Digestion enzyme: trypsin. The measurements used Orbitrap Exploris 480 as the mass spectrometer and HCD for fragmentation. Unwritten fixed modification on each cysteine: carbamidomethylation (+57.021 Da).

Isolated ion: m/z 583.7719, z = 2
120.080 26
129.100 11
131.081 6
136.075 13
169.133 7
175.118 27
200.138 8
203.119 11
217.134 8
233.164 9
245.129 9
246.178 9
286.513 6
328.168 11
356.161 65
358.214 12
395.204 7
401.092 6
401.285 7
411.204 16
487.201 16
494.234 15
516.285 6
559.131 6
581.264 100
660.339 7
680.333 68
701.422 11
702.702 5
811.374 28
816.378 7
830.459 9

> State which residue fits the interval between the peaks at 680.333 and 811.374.
A difference of 131.041 is observed; it matches methionine (M), residue mass 131.040.

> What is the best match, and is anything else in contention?
[-17.0265]-QMLMVSGFDR
Confidence: very high, 99%

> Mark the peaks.
120.080 imm(F)
175.118 y1
217.134 internal-ML-CO
245.129 internal-ML
328.168 a3
356.161 b3
487.201 b4
494.234 y4
581.264 y5
680.333 y6
811.374 y7